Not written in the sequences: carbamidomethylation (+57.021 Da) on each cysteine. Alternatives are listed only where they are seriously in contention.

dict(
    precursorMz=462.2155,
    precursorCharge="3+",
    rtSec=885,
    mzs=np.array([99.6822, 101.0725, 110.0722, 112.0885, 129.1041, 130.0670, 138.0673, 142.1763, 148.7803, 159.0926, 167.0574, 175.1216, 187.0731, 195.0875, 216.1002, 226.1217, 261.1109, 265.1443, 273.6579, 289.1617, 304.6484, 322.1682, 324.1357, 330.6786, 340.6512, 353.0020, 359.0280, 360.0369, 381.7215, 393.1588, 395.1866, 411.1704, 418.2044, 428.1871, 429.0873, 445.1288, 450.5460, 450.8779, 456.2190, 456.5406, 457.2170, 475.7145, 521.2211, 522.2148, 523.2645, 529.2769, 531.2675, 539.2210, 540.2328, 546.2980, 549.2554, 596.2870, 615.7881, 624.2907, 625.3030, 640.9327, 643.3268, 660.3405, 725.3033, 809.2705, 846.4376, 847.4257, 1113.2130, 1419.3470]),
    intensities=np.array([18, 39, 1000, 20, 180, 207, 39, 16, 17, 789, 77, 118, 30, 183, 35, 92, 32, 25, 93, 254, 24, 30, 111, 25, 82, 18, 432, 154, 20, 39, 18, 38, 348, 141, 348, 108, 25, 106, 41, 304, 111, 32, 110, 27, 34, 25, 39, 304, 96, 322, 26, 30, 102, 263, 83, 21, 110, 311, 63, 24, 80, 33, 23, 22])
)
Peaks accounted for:
mz,ion
101.0725,immonium Q
110.0722,immonium H
112.0885,immonium R-NH3
159.0926,immonium W
175.1216,y(1)
187.0731,int. GE
195.0875,b(2)
216.1002,int. SQ
261.1109,b(5)-H2O++
265.1443,y(4)-NH3++
273.6579,y(4)++
289.1617,y(2)
324.1357,b(3)
330.6786,y(5)++
393.1588,b(4)-H2O
411.1704,b(4)
418.2044,y(3)
456.2190,prec-H2O+++
456.5406,prec-NH3+++
475.7145,b(8)-NH3++
529.2769,y(4)-NH3
531.2675,y(8)++
539.2210,b(5)
540.2328,b(9)-NH3++
546.2980,y(4)
615.7881,y(10)-NH3++
624.2907,y(10)++
643.3268,y(5)-NH3
660.3405,y(5)
725.3033,b(6)
846.4376,y(6)
Best candidate: HGESQWNKENR, probability 0.99
PTMs: none
Elemental formula: C57H85N21O20
Precursor mass error: -2.4 ppm
Explained intensity: 66%
Bonds covered: 10 of 10
Source protein: 2,3-bisphosphoglycerate-dependent phosphoglycerate mutase (gpmA, P62709)
Protein's organism: Escherichia coli
Order not fixed by the main ion series: none

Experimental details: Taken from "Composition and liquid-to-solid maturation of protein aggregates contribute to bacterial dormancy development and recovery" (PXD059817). Taxon: Escherichia coli. The study examines how protein aggregation, especially of energy-related proteins, drives ATP depletion and dormancy in Escherichia coli, and how aggregates mature from liquid-like condensates to solid aggregates during the transition from persister to viable-but-nonculturable state. Insoluble protein aggregates were isolated from cultures and analysed by proteomics; only one run is deposited. Recorded for this sample: material: cells; extract: insoluble protein aggregates (detergent-washed pellet). Proteins were digested with trypsin. Instrument | Q Exactive HF.